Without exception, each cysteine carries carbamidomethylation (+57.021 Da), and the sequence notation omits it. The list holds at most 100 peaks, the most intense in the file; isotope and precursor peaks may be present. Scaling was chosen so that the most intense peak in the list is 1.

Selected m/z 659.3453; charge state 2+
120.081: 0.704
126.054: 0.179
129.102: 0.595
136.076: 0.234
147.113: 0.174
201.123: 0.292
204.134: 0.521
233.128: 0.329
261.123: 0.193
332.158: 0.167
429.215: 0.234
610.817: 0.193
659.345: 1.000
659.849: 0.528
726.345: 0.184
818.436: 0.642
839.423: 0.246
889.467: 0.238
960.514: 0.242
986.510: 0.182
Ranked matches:
  PPYAAPELFQGK - 99%
Mods: none
Calculated monoisotopic mass: 1316.6765 Da
Mass error: -0.3 ppm
Matched intensity: 93%
Backbone bonds with an ion: 9 of 11
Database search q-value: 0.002
Observed mass: 1316.676 Da
Termini: one end was not made by the enzyme
Residues whose order the peaks leave open: P2-Y3, P6-E7
Marked peaks:
prec^2	659.345
Imm-F	120.081
y7	818.436
y1-H2O	129.102
prec^2 isotope	659.849
y2	204.134
int. PY-CO	233.128
b8	839.423
y9	960.514
y8	889.467
b4	429.215
Imm-Y	136.076
y11^2	610.817
int. PY	261.123
b7	726.345
b9	986.510
y1	147.113
int. PYA	332.158

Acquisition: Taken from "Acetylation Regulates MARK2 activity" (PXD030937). Species of origin: Homo sapiens. MARK2-KR immunoprecipitated from transfected 293A cells, SDS-PAGE, band excised, reduced, alkylated, in-gel trypsin digested, C18 desalted; Easy nLC 1200, PepMap C18 25 cm, 60 min gradient, Q Exactive HF DDA top15 HCD; Proteome Discoverer search with phospho and acetyl variable modifications. Sample conditions: strain: 293A; material: immunopurified MARK2 gel band from transfected cells; genotype: MARK2-K82R (kinase inactive) overexpression. Peptides were produced with trypsin as the protease. Mass spectrometer: Q Exactive HF. Fragmentation method: HCD.